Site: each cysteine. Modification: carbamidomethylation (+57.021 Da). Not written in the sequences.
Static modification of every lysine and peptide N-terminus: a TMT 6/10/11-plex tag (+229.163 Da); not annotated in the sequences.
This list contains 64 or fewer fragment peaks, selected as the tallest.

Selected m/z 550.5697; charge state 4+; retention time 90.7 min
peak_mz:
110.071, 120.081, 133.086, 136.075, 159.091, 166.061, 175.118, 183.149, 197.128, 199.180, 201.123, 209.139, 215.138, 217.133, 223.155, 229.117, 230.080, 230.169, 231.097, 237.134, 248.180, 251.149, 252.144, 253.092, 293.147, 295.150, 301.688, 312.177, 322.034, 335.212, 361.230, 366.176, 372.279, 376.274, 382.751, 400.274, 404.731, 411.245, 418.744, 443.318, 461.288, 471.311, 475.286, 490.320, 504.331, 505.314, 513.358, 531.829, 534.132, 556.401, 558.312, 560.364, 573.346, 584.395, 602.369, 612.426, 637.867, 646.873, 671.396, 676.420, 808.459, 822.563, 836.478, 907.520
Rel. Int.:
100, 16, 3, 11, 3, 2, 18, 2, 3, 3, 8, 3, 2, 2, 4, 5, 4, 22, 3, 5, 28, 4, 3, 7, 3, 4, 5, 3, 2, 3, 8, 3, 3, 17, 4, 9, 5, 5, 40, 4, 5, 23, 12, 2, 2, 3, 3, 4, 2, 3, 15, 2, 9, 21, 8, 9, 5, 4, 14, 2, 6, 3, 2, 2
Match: GLALHDILTEVHLFVHR
Certainty: 0.99
Mods: only the fixed ones; Formula: C99[13C]4H164N27[15N]O25; Calculated monoisotopic mass: 2198.2527 Da; Precursor mass error: -1.4 ppm; Explained intensity: 75%; Cleavages seen: 14 of 16; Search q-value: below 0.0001; Precursor neutral mass: 2198.250 Da; Order not shown by the fragments: G1-L2, T9-E10
Interpreted peaks: y1+ at 175.12, y2+ at 312.18, y3+ at 411.25, y4+ at 558.31, y5+ at 671.40, y6+ at 808.46, y6++ at 404.73, y7+ at 907.52, b2+ at 400.27, b3+ at 471.31, b4+ at 584.40, b5++ at 361.23, b6+ at 836.48, b6++ at 418.74, b7++ at 475.29, b8++ at 531.83, b10++ at 646.87, y2-NH3+ at 295.15, b9-H2O++ at 573.35, b10-H2O++ at 637.87, a2+ at 372.28, a3+ at 443.32, a4+ at 556.40, internal-LT-H2O at 197.13, internal-DI-CO at 201.12, internal-VH-CO at 209.14, internal-LT at 215.14, internal-LH-CO at 223.16, internal-DI at 229.12, internal-TE at 231.10, internal-VH at 237.13, internal-LH at 251.15, internal-HD at 253.09, internal-LHD at 366.18, H immonium at 110.07, F immonium at 120.08, tag ion at 230.17

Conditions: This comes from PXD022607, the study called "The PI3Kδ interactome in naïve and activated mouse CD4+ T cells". Material from Mus musculus was analysed. Sample conditions: material: CD4+ T cell blasts; extract: streptavidin affinity purification; mixed: p110δ-AviTag vs control pull-down, unstimulated vs TCR-stimulated. Proteolysis: trypsin. The measurements used Q Exactive Plus as the mass spectrometer and HCD for fragmentation.